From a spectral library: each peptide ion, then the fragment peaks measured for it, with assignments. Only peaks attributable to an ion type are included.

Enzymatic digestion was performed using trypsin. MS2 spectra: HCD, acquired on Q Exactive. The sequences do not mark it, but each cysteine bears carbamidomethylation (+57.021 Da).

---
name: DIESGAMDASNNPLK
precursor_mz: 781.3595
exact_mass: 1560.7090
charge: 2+
productMz: [129.102,147.113,201.123,229.118,357.250,672.372,743.408,858.431,989.470,1060.517,1117.536,1204.561,1333.607]
abundance: [26,22,100,47,18,20,20,36,38,17,29,37,17]
annotation: ["y1-H2O","y1","a2","b2","y3","y6","y7","y8","y9","y10","y11","y12","y13"]
Confidence in the match: high, 99%

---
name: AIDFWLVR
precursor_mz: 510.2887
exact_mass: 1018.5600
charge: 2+
productMz: [72.082,86.097,120.081,157.134,159.092,175.119,185.128,229.117,274.187,300.154,387.272,449.180,573.351,720.418,835.446]
abundance: [21,100,28,90,4,19,24,5,6,15,11,3,19,21,57]
annotation: ["imm V","imm L/I","imm F","a2","imm W","y1","b2","ID internal","y2","b3","y3","DFW internal","y4","y5","y6"]
Confidence in the match: high, 99%